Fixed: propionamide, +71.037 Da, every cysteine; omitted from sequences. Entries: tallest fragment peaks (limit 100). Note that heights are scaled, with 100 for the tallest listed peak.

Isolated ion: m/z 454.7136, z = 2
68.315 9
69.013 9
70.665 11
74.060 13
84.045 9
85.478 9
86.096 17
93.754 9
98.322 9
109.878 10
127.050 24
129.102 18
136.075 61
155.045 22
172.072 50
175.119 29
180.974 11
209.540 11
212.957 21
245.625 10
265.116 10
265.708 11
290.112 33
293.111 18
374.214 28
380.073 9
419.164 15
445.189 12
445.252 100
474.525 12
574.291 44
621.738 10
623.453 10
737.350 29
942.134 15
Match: GNYEAAQR
Estimated confidence: 0.99
Runners-up: none found
Precursor error: -2.4 ppm
Explained intensity: 56%
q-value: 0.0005
Taxon: Bos taurus
Precursor neutral mass: 907.413 Da
Fragment ions: y1 175.119, y3 374.214, y4 445.252, y5 574.291, y6 737.350, b2 172.072, b2-NH3 155.045, internal YE-CO 265.116, internal YE 293.111, imm(E-H2O) 84.045, imm(Y) 136.075

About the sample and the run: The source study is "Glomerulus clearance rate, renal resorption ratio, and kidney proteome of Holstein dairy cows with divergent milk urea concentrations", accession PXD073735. Organism of origin: Bos taurus. Experimental condition: strain: German Holstein; material: kidney cortex and medulla; medium: total mixed ration, 15% crude protein. Protease for the digest: trypsin. Recorded on Q Exactive HF.